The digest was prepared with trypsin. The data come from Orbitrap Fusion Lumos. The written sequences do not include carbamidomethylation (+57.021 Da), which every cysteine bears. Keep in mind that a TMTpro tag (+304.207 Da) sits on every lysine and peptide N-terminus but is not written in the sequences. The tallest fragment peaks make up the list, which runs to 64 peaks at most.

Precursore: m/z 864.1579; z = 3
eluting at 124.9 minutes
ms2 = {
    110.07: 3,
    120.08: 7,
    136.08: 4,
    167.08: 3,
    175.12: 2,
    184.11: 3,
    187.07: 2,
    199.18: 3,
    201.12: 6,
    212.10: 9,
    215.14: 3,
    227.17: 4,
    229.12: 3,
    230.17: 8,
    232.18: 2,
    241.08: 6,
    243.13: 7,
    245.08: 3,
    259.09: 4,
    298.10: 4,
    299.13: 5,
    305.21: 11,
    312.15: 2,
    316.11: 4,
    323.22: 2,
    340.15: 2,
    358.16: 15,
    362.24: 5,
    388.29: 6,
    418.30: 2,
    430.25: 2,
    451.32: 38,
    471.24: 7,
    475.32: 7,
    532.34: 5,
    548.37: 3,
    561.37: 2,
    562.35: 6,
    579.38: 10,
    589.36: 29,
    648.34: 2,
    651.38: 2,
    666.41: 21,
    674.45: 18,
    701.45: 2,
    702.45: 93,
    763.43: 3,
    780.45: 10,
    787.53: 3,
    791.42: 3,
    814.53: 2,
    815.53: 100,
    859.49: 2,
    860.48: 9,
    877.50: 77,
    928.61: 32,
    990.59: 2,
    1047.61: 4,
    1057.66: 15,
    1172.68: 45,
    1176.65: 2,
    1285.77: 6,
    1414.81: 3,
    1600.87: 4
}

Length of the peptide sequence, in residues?
It has 19 residues.

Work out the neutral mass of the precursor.
2589.452 Da, found by subtracting 1.00728 from the m/z and multiplying the difference by 3.

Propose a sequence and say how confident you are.
GLGGILLEDIEEGLPNSQK (prob. 0.99)

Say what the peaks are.
184.11 -> internal PN-CO; 187.07 -> internal EG; 199.18 -> internal IL-CO; 201.12 -> internal DI-CO; 212.10 -> internal PN; 215.14 -> internal LE-CO; 227.17 -> internal IL; 229.12 -> internal DI; 241.08 -> internal EE-H2O; 243.13 -> internal LE; 245.08 -> internal ED; 259.09 -> internal EE; 298.10 -> internal EEG-H2O; 299.13 -> internal PNS; 305.21 -> intact tag; 316.11 -> internal EEG; 340.15 -> internal LED-H2O; 358.16 -> internal LED; 362.24 -> b1; 430.25 -> y5-H2O++; 451.32 -> y1; 471.24 -> internal LLED; 475.32 -> b2; 532.34 -> b3; 561.37 -> y2-H2O; 562.35 -> y2-NH3; 579.38 -> y2; 589.36 -> b4; 666.41 -> y3; 674.45 -> a5; 702.45 -> b5; 763.43 -> y4-NH3; 780.45 -> y4; 787.53 -> a6; 815.53 -> b6; 859.49 -> y5-H2O; 860.48 -> y5-NH3; 877.50 -> y5; 928.61 -> b7; 990.59 -> y6; 1047.61 -> y7; 1057.66 -> b8; 1172.68 -> b9; 1176.65 -> y8; 1285.77 -> b10; 1414.81 -> b11; 1600.87 -> b13

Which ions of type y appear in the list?
y1, y2, y3, y4, y5, y6, y7 and y8.

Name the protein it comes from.
General transcription factor IIE subunit 2 (Gtf2e2, Q9D902), residues 163 to 181.